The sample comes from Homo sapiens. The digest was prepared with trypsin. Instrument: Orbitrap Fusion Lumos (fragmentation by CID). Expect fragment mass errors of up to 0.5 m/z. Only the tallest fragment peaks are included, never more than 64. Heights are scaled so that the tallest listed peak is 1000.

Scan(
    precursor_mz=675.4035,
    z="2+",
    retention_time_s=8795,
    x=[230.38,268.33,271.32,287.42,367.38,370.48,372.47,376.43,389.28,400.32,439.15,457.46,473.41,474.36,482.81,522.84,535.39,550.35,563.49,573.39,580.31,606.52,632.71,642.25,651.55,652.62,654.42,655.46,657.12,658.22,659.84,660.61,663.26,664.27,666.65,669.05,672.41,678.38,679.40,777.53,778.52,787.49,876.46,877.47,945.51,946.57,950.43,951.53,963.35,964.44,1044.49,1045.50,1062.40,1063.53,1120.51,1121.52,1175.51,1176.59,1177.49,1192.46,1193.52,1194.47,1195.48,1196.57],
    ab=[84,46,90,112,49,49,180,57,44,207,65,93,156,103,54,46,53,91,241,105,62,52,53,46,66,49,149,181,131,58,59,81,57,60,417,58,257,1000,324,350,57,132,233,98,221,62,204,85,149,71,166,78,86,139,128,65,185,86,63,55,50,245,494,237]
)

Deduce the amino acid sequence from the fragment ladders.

Charge 2+ and m/z 675.4035 put the neutral mass of the precursor at 1348.792 Da.

y ladder from the C-terminus, baseline water + proton = 19.018:
y? 573.39: +554.37 = a gap, left open
y? 672.41: +99.02 = V
y? 787.49: +115.08 = D
y? 950.43: +162.94 = Y
y? 1063.53: +113.10 = L/I
Spacing between the final y ion and MH+: 286.27 = G with the terminal +229.16

b ions in order from the N-terminus, measured from a proton (1.007):
b2 400.32: +399.31 = perhaps A + V, or G + L/I, after taking off the terminal +229.16 (order unknown)
b3 563.49: +163.17 = Y
b4 678.38: +114.89 = D
b5 777.53: +99.15 = V
b6 876.46: +98.93 = V
b7 963.35: +86.89 = S
b8 1062.40: +99.05 = V
b9 1175.51: +113.11 = L/I
Last b ion to whole peptide (MH+, less water): 156.28 = R

For the matched peptide, [+229.1629]-GLYDVVSVLR, the calculated mass is 1348.792 Da. Note that the steps do not separate L from I.

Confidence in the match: 0.99
Assigned peaks:
678.38	b4+
666.65	precursor-H2O++
777.53	b5+
679.40	b4+ isotope
672.41	y6+
563.49	b3+
876.46	b6+
945.51	b7-H2O+
400.32	b2+
950.43	y8+
1175.51	b9+
655.46	y6-NH3+
1044.49	b8-H2O+
654.42	y6-H2O+
963.35	b7+
1063.53	y9+
787.49	y7+
287.42	y5++ or b1+
573.39	y5+
877.47	b6+ isotope
1176.59	b9+ isotope
1062.40	b8+
951.53	y8+ isotope
964.44	b7+ isotope
946.57	b7-H2O+ isotope
778.52	b5+ isotope
535.39	a3+